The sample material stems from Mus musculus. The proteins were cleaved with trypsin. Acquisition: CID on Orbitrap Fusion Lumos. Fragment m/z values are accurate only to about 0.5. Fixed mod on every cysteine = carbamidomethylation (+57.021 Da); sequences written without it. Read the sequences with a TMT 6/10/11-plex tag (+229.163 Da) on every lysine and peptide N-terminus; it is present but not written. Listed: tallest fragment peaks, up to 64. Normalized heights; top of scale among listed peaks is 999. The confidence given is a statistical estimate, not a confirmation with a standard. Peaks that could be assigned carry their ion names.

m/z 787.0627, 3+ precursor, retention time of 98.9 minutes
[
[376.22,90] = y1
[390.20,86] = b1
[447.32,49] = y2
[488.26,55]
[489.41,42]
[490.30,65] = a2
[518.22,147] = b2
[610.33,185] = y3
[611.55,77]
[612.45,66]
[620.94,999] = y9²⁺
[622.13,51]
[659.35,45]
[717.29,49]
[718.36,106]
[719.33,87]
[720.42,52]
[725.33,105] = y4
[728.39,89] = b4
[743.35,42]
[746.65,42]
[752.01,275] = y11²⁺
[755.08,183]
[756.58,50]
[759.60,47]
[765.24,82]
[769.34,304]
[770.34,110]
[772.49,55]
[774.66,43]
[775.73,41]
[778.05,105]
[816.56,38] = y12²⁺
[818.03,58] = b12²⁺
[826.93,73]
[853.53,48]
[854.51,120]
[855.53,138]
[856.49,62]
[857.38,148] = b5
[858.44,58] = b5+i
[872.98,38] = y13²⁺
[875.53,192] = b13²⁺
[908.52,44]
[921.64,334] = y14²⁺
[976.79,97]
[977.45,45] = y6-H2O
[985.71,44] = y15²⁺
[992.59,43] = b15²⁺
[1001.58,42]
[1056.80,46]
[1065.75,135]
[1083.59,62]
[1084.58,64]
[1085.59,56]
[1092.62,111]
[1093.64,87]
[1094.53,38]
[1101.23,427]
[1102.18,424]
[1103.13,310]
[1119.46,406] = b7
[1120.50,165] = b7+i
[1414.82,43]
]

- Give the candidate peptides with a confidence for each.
  1. CQPIEFDSTGNRDYAK: 0.99

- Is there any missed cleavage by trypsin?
  1, after R12.

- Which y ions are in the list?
  y1, y2, y3, y4, y9, y11, y12, y13, y14 and y15.